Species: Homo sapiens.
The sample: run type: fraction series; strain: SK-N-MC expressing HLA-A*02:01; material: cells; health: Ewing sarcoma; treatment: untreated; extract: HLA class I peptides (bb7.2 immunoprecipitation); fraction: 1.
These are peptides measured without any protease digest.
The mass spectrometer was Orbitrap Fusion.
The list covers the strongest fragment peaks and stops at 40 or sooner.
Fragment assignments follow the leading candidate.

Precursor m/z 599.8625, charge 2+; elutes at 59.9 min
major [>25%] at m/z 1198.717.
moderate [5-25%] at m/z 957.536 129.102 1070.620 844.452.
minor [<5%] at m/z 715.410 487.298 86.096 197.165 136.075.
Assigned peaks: y4 = 487.298, y6 = 715.410, y7 = 844.452, y8 = 957.536, y9 = 1070.620, precursor = 1198.717, imm. L/I = 86.096
Assignment: KIIEDLRAQI (99%)
Molecular formula: C53H95N15O16 | Precursor error: +1.9 ppm | Share of listed intensity explained: 94% | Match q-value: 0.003 | Source protein: Keratin, type I cytoskeletal 18 (KRT18, P05783) | Organism: Homo sapiens | Stretches of unproven order: D5-L6, R7-I10